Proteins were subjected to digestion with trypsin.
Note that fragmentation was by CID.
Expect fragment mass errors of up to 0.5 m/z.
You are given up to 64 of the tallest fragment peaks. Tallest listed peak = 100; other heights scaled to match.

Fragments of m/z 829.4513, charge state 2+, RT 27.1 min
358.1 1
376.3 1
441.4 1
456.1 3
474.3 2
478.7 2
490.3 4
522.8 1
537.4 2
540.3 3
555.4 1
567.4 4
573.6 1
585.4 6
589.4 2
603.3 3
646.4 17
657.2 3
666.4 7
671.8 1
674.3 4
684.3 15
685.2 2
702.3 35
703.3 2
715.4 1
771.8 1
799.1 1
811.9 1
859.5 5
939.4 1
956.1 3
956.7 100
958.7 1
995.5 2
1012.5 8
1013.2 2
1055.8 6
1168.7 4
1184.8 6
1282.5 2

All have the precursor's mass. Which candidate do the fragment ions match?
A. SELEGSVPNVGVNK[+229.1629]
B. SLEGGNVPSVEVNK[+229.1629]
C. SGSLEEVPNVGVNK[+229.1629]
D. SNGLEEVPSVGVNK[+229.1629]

Choice C (SGSLEEVPNVGVNK[+229.1629]).

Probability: 0.99
Fragment ions: 376.3 (y1), 456.1 (b5-H2O), 490.3 (y2), 585.4 (b6-H2O), 589.4 (y3), 603.3 (b6), 646.4 (y4), 674.3 (a7), 684.3 (b7-H2O), 685.2 (b7-H2O isotope), 702.3 (b7), 703.3 (b7 isotope), 859.5 (y6), 956.7 (y7), 1012.5 (b10), 1055.8 (y8), 1168.7 (b12), 1184.8 (y9), 1282.5 (b13)